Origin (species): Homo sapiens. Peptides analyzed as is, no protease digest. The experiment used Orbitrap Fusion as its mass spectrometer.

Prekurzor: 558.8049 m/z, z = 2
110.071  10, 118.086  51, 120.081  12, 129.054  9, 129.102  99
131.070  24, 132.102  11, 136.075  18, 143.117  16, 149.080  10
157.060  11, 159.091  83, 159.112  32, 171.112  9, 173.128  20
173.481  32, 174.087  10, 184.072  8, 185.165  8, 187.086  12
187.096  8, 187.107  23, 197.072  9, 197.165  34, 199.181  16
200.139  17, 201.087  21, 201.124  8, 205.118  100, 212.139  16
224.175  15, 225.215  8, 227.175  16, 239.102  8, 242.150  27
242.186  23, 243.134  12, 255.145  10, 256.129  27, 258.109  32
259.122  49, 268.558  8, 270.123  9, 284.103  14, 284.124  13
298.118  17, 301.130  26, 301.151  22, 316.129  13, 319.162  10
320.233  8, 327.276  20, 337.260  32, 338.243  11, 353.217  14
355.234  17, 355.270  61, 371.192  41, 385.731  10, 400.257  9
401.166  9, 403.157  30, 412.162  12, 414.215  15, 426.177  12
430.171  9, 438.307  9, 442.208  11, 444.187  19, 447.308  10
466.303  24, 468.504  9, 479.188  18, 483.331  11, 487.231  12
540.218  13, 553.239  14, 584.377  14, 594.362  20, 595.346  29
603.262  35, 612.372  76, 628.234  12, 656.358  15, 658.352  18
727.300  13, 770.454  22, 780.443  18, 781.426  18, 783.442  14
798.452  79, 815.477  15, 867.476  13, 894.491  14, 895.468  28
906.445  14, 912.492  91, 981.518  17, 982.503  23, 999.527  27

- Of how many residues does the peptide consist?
  Peptide length = 9 residues.

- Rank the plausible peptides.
  KLIQEWNSV
Posterior probability: 99%

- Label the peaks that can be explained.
  y1: 118.086
y2: 205.118
y3: 319.162
b2: 242.186
b3: 355.270
b4: 483.331
b5: 612.372
b6: 798.452
b7: 912.492
b8: 999.527
y2-H2O: 187.107
y3-H2O: 301.151
y4-H2O: 487.231
b2-H2O: 224.175
b3-H2O: 337.260
b3-NH3: 338.243
b4-NH3: 466.303
b5-H2O: 594.362
b5-NH3: 595.346
b6-H2O: 780.443
b6-NH3: 781.426
b7-H2O: 894.491
b7-NH3: 895.468
b8-H2O: 981.518
b8-NH3: 982.503
a3: 327.276
a5: 584.377
a6: 770.454
LI-CO internal: 199.181
LI internal: 227.175
IQ internal: 242.150
QE internal: 258.109
EW-H2O internal: 298.118
WN internal: 301.130
EW internal: 316.129
LIQ internal: 355.234
IQE internal: 371.192
EWN-H2O internal: 412.162
QEW-H2O internal: 426.177
EWN internal: 430.171
QEW internal: 444.187
imm W: 159.091

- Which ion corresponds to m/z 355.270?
  Ion b3 is the peak at m/z 355.270: the first 3 residues (KLI), charge 1+.

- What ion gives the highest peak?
  The identity of the m/z 205.118 peak is y2: the last 2 residues (SV), charge 1+.

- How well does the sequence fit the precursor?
  The expected m/z is 558.8060, making the error -2.0 ppm.